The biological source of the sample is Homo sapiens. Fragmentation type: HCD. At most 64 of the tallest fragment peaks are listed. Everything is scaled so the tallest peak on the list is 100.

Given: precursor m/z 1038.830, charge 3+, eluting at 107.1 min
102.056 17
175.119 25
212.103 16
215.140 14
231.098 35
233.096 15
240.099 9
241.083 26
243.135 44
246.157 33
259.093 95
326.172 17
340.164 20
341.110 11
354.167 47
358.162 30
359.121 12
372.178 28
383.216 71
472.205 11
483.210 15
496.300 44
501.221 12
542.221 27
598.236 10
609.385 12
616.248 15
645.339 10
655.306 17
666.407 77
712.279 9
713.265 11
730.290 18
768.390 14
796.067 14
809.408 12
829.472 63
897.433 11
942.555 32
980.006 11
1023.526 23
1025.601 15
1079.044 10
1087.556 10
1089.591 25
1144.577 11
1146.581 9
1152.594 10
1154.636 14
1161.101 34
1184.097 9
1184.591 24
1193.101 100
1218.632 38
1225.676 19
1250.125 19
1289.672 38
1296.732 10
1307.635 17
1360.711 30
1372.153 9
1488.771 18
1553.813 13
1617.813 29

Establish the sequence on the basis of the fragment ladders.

The precursor at m/z 1038.830, charge 3+, has a neutral mass of 3113.468 Da.

The y ladder begins at 19.018 (water plus a proton) and is read from the C-terminus:
y1 175.119: +156.101 = R
y2 246.157: +71.038 = A
y3 383.216: +137.059 = H
y4 496.300: +113.084 = L/I
y5 609.385: +113.085 = L/I
y6 666.407: +57.022 = G
y7 829.472: +163.065 = Y
y8 942.555: +113.083 = L/I
y9 1089.591: +147.036 = M(+15.99)
y10 1218.632: +129.041 = E
y11 1289.672: +71.040 = A
y12 1360.711: +71.039 = A
y13 1488.771: +128.060 = Q
y14 1617.813: +129.042 = E
Intact peptide (MH+) less the final y ion: 1496.66 = residues not identified by this step

b ladder (N-terminus first), start = proton (1.007):
b2 259.093: +258.086 = a gap consistent with E + E
b3 372.178: +113.085 = L/I
b4 501.221: +129.043 = E
b5 616.248: +115.027 = D
b6 730.290: +114.042 = N

Joining the ladders at b 730.290 and y 1617.813: 767.38 = residues not identified by this step

From these steps alone: (258.086 Da)LEDN(767.38 Da)EQAAEM[Oxidation]LYGLLHAR. I and L are not distinguished.

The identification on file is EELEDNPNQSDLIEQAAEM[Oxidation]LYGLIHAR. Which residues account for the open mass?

258.086: EE, 258.085 by calculation
767.38: PNQSDLI, 767.381 by calculation
Total: 3113.461 Da calculated, 3113.468 Da from the precursor.

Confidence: 0.99
Peak assignments: 175.119: y_1, 246.157: y_2, 383.216: y_3, 496.300: y_4, 609.385: y_5, 666.407: y_6, 829.472: y_7, 942.555: y_8, 1089.591: y_9, 1218.632: y_10, 1289.672: y_11, 645.339: y_11 2+, 1360.711: y_12, 1488.771: y_13, 1617.813: y_14, 809.408: y_14 2+, 980.006: y_17 2+, 1023.526: y_18 2+, 1087.556: y_19 2+, 1144.577: y_20 2+, 1193.101: y_21 2+, 1250.125: y_22 2+, 1307.635: y_23 2+, 1372.153: y_24 2+, 259.093: b_2, 372.178: b_3, 501.221: b_4, 616.248: b_5, 730.290: b_6, 1154.636: y_10-CH4SO, 1225.676: y_11-CH4SO, 1553.813: y_14-CH4SO, 1079.044: y_19-NH3 2+, 1161.101: y_21-CH4SO 2+, 1184.097: y_21-H2O 2+, 1184.591: y_21-NH3 2+, 241.083: b_2-H2O, 354.167: b_3-H2O, 483.210: b_4-H2O, 598.236: b_5-H2O, 712.279: b_6-H2O, 713.265: b_6-NH3, 102.056: a_1, 231.098: a_2, 212.103: int(NP), 215.140: int(EL-CO), 243.135: int(EL), 340.164: int(PNQ), 341.110: int(EDN-H2O), 358.162: int(LED), 359.121: int(EDN), 472.205: int(LEDN), 542.221: int(PNQSD), 655.306: int(PNQSDL)